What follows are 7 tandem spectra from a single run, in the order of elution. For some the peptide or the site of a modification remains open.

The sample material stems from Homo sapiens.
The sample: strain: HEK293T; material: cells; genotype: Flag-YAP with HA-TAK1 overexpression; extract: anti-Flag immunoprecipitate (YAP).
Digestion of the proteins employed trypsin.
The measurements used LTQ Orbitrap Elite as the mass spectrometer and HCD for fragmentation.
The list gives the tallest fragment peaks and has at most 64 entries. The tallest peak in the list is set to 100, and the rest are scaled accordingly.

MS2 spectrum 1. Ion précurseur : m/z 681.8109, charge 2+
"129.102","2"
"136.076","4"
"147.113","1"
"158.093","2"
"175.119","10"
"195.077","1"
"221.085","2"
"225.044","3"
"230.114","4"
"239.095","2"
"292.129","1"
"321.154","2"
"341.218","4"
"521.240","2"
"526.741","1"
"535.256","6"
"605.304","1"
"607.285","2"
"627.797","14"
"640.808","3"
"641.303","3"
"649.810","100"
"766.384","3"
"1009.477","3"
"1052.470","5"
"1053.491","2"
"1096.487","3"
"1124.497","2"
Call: not identified

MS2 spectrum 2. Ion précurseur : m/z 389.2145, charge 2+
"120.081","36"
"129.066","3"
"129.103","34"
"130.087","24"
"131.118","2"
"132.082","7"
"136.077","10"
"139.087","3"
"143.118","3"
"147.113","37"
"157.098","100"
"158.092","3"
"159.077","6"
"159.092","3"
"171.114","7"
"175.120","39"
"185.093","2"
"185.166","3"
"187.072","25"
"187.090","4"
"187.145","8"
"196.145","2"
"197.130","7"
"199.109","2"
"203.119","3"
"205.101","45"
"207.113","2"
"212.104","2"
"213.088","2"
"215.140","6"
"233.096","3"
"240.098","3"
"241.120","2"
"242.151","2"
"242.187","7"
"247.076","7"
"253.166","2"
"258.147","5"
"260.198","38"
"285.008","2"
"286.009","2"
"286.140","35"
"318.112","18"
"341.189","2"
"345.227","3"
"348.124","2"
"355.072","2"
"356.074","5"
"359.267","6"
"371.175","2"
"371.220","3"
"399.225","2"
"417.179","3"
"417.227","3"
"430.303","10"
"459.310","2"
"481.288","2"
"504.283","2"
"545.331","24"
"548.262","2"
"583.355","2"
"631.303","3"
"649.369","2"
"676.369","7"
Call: none found

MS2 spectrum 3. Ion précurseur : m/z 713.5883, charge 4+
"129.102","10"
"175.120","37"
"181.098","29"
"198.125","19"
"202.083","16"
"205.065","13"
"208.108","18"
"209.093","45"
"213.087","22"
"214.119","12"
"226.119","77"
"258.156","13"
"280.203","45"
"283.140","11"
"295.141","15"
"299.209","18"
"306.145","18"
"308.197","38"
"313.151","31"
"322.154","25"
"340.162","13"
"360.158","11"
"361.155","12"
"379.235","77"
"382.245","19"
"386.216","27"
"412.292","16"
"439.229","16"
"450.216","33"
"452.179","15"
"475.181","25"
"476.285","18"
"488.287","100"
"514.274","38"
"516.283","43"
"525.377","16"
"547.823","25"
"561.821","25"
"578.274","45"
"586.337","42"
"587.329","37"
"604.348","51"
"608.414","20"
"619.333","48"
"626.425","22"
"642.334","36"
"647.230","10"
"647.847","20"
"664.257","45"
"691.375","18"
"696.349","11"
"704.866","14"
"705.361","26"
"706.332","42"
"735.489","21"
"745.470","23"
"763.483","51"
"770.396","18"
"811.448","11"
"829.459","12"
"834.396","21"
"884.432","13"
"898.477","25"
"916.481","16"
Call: QPPPLAPQSPQGGVM[+15.9949]GGSNSNQQQQM[+15.9949]R [probable]
Bonds covered: 9 of 26
Peak assignments: 175.120 -> y1; 198.125 -> a2; 202.083 -> internal-GGS; 208.108 -> b2-H2O; 209.093 -> b2-NH3; 214.119 -> internal-GGV; 226.119 -> b2; 258.156 -> y2-CH4SO; 283.140 -> internal-PQG; 295.141 -> internal-PQS-H2O; 306.145 -> b3-NH3; 308.197 -> internal-PPL; 313.151 -> internal-PQS; 322.154 -> y2; 340.162 -> internal-PQGG; 361.155 -> internal-GGVM[+15.9949]; 379.235 -> internal-PPLA; 386.216 -> y3-CH4SO; 439.229 -> internal-PQGGV; 450.216 -> y3; 476.285 -> internal-PPPLA; 514.274 -> y4-CH4SO; 516.283 -> b5-NH3; 578.274 -> y4; 586.337 -> b6-H2O; 604.348 -> b6; 642.334 -> y5-CH4SO; 706.332 -> y5; 770.396 -> y6-CH4SO; 811.448 -> b8-H2O; 829.459 -> b8; 834.396 -> y6; 884.432 -> y7-CH4SO; 898.477 -> b9-H2O

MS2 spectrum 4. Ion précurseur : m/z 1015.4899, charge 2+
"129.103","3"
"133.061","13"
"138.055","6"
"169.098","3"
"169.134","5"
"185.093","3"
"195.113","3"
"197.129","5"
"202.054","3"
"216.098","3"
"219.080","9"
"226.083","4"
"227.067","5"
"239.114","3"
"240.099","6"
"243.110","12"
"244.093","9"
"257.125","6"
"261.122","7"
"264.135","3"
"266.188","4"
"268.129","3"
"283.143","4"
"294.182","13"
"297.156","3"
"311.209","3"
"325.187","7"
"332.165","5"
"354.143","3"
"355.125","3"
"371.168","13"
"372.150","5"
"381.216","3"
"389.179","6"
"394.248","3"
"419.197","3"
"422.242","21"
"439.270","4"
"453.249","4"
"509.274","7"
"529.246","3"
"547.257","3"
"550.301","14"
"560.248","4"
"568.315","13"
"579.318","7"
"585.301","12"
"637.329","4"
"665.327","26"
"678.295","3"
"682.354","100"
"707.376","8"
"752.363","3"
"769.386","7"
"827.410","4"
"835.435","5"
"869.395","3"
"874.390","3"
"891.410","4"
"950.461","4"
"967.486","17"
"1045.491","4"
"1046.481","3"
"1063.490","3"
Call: no reliable match

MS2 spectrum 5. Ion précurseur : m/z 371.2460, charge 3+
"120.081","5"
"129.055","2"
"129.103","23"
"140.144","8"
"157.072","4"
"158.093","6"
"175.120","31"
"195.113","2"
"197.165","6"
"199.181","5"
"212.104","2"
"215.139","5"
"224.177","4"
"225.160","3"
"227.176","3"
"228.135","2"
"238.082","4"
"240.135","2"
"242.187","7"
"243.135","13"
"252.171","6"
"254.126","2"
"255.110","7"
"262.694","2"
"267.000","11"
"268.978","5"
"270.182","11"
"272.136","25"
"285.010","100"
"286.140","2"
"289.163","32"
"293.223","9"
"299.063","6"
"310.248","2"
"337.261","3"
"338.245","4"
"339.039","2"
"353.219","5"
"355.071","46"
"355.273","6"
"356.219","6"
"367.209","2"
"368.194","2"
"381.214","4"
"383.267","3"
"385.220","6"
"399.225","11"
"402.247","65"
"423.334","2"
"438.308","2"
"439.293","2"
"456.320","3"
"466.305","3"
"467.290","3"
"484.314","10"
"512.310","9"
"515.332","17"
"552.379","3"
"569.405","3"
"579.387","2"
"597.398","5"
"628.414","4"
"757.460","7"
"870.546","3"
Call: LLKLENLLR [possible]; LLKELNLLR [unlikely]; LLKLELNLR [unlikely]
Two adjacent residues could be the other way round.
Peak assignments, assuming the first: 158.093 -> y1-NH3; 175.120 -> y1; 199.181 -> a2; 227.176 -> b2; 337.261 -> b3-H2O; 338.245 -> b3-NH3; 355.273 -> b3; 515.332 -> y4; 569.405 -> a5; 579.387 -> b5-H2O; 597.398 -> b5; 757.460 -> y6

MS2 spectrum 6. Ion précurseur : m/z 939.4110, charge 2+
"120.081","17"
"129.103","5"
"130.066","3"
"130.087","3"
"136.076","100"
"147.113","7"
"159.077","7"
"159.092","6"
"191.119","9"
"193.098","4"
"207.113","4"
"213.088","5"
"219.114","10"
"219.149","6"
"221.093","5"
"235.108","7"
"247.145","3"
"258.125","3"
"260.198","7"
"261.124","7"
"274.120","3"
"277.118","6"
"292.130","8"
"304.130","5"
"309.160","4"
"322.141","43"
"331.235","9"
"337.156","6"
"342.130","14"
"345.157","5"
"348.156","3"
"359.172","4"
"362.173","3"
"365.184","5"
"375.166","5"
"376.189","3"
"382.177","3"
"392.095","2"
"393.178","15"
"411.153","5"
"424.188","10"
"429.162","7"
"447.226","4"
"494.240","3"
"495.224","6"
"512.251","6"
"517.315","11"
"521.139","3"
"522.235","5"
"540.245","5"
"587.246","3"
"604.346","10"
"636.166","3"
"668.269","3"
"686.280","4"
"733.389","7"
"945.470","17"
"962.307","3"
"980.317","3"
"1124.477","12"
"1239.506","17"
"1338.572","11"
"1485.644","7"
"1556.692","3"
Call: unassigned

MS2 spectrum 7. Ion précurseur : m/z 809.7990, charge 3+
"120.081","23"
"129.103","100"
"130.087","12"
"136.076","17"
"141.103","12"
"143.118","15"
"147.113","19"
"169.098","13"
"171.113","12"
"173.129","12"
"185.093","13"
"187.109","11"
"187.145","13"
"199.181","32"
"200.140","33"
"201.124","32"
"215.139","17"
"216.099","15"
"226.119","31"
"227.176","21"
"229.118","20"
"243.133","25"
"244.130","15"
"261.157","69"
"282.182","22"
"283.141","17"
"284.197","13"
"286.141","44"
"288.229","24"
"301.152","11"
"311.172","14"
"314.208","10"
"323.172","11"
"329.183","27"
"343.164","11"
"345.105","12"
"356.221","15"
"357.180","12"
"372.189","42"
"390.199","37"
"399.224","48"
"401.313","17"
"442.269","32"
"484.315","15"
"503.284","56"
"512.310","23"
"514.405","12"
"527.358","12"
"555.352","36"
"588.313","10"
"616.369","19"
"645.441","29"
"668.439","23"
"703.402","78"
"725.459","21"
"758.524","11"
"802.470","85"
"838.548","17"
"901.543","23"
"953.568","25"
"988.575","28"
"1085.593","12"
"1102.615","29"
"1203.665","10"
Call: no reliable match